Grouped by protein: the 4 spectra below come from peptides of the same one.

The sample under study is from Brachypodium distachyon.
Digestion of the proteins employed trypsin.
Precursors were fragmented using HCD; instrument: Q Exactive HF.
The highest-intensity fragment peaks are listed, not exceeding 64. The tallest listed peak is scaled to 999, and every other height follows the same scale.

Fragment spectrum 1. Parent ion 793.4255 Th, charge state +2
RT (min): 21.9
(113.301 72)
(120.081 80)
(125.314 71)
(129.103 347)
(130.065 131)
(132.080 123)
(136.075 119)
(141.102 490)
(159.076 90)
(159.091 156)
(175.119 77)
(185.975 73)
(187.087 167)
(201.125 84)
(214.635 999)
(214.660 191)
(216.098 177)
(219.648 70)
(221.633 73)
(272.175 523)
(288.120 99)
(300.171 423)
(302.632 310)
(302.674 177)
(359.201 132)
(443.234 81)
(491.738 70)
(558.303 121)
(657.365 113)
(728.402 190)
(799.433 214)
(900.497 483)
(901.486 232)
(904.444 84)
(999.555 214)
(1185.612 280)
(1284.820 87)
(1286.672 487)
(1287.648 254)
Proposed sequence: LWTGEVTAAVQASPR (0.99)
Annotation: TG internal 159.076, immonium W 159.091, y1 175.119, VT internal 201.125, y2 272.175, TGE internal 288.120, b2 300.171, y3 359.201, y5 558.303, y6 657.365, y7 728.402, y8 799.433, y9 900.497, y10 999.555, y12 1185.612, y13 1286.672

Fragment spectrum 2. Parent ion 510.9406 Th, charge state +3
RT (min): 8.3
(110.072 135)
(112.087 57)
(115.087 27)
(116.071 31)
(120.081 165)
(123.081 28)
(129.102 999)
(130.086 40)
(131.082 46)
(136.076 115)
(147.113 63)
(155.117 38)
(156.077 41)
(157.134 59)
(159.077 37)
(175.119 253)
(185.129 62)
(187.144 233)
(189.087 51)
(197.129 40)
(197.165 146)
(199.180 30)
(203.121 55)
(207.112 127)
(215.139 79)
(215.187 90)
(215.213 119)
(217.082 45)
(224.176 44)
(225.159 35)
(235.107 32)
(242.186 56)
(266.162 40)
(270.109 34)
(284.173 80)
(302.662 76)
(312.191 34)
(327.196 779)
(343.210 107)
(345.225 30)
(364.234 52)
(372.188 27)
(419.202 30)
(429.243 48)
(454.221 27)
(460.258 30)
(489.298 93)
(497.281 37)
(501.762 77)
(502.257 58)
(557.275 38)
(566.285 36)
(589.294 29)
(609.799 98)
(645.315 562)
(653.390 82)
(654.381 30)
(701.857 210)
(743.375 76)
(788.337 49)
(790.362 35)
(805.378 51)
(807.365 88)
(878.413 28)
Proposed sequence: KIASESFDGPRPAR (0.99)
Annotation: immonium R-NH3 112.087, immonium F 120.081, y1 175.119, b2-H2O 224.176, b2-NH3 225.159, b2 242.186, DGP internal 270.109, y6++ 327.196, y3 343.210, y9++ 501.762, y10-H2O++ 557.275, y10++ 566.285, y11++ 609.799, y12++ 645.315, y6 653.390, y13++ 701.857

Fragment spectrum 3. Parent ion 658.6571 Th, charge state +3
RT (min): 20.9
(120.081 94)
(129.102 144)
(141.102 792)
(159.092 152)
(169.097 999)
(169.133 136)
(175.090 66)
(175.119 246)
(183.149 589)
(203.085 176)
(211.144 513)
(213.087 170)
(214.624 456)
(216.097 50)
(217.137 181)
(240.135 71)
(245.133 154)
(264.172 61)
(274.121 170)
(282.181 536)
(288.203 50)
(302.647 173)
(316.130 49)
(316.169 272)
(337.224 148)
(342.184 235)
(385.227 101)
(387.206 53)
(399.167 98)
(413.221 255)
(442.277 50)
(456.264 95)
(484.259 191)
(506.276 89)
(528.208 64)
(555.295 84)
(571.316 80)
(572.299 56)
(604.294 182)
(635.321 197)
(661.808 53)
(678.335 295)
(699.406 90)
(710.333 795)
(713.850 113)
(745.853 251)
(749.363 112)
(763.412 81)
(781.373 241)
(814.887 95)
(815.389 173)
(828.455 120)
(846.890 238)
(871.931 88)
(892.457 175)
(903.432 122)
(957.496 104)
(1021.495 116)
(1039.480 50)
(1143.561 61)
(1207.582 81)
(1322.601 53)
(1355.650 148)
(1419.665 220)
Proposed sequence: APLMAAPDWEEKEM[Oxidation]ALR (0.99)
Annotation: a2 141.102, immonium W 159.092, b2 169.097, MA-CO internal 175.090, y1 175.119, PL-CO internal 183.149, MA internal 203.085, PL internal 211.144, PD internal 213.087, LM-CO internal 217.137, AAP internal 240.135, LM internal 245.133, b3-H2O 264.172, MAA internal 274.121, b3 282.181, y2 288.203, WE internal 316.130, LMA internal 316.169, PLM internal 342.184, a4 385.227, LMAA internal 387.206, PDW internal 399.167, b4 413.221, y4-CH4SO 442.277, a5 456.264, b5 484.259, y4 506.276, PDWE internal 528.208, b6 555.295, y9++ 604.294, y5 635.321, y10++ 661.808, y11-CH4SO++ 678.335, y11++ 710.333, y12-CH4SO++ 713.850, y12++ 745.853, b8-H2O 749.363, y6 763.412, y13++ 781.373, y14-CH4SO++ 814.887, y14-CH4SO++ iso1 815.389, y7-CH4SO 828.455, y14++ 846.890, y7 892.457, y15++ 903.432, y8-CH4SO 957.496, y8 1021.495, y9 1207.582, y10 1322.601, y11 1419.665

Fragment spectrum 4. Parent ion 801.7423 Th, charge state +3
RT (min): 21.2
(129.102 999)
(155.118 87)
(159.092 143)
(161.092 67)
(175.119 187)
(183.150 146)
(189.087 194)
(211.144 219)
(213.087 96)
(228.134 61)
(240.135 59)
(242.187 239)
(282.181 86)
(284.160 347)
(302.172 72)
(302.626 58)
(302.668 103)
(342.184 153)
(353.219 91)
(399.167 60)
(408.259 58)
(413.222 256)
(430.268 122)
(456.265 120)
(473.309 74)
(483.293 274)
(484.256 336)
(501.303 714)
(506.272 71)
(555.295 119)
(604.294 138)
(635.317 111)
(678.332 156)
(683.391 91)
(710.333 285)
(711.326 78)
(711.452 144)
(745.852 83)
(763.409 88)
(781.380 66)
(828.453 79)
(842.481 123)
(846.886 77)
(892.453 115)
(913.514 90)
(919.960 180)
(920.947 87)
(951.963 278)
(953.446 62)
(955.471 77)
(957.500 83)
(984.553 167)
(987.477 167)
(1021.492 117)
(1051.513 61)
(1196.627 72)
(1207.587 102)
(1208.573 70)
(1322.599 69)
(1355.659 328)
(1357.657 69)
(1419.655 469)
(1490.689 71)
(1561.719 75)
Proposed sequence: STIKAPLMAAPDWEEKEM[Oxidation]ALR (0.99)
Annotation: immonium W 159.092, a2 161.092, y1 175.119, PL-CO internal 183.150, b2 189.087, PL internal 211.144, PD internal 213.087, AAP internal 240.135, IK internal 242.187, APL internal 282.181, b3-H2O 284.160, b3 302.172, PLM internal 342.184, PDW internal 399.167, APLM internal 413.222, b4 430.268, a5 473.309, b5-H2O 483.293, PLMAA internal 484.256, b5 501.303, y4 506.272, y9++ 604.294, y5 635.317, y11-CH4SO++ 678.332, y11++ 710.333, b7 711.452, y12++ 745.852, y6 763.409, y13++ 781.380, y7-CH4SO 828.453, b8 842.481, y14++ 846.886, y7 892.453, b9 913.514, y16-CH4SO++ 919.960, y16++ 951.963, y17-CH4SO++ 955.471, y8-CH4SO 957.500, b10 984.553, y17++ 987.477, y8 1021.492, y18++ 1051.513, b12 1196.627, y9 1207.587, y10 1322.599, y11-CH4SO 1355.659, y11 1419.655, y12 1490.689, y13 1561.719

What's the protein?
Uncharacterized protein (LOC100827723, I1IQE0).

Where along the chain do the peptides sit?
KIASESFDGPRPAR (70-83), STIKAPLMAAPDWEEKEMALR (151-171), APLMAAPDWEEKEMALR (155-171), LWTGEVTAAVQASPR (194-208).

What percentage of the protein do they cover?
Coverage by residue: 50 of 221 (23%).